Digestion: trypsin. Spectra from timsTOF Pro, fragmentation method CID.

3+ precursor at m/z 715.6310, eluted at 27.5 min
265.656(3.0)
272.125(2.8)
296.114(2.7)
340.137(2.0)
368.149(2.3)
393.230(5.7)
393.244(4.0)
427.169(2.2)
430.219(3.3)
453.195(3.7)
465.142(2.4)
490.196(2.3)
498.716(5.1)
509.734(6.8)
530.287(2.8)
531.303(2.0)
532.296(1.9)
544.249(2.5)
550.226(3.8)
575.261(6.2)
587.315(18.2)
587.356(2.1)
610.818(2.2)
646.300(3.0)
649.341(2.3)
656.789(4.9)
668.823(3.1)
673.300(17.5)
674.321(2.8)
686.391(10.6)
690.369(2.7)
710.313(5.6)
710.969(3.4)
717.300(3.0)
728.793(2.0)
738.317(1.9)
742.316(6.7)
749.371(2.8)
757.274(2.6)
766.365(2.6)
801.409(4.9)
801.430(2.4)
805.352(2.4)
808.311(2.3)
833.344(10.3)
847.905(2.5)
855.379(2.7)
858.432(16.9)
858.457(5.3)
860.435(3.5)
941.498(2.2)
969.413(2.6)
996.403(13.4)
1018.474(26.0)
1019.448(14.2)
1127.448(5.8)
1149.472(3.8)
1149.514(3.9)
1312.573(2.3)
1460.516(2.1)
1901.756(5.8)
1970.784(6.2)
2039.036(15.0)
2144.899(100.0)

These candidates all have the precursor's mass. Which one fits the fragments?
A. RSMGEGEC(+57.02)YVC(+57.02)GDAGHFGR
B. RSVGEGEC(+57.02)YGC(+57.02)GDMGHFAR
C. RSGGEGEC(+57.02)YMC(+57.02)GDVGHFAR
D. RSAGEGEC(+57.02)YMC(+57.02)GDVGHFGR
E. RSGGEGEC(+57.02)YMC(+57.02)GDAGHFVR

C, RSGGEGEC(+57.02)YMC(+57.02)GDVGHFAR.

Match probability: 0.99
Peak assignments: 272.125 internal GDV | 393.230 y3 | 490.196 b9-NH3 2+ | 509.734 y9 2+ | 530.287 y4 | 544.249 b6 | 575.261 y10 2+ | 587.315 y5 | 656.789 y11 2+ | 673.300 b7 | 686.391 y6 | 801.409 y7 | 808.311 b15 2+ | 858.432 y8 | 996.403 b9 | 1018.474 y9 | 1127.448 b10 | 1149.514 y10 | 1312.573 y11 | 1901.756 y17 | 1970.784 b18 | 2144.899 precursor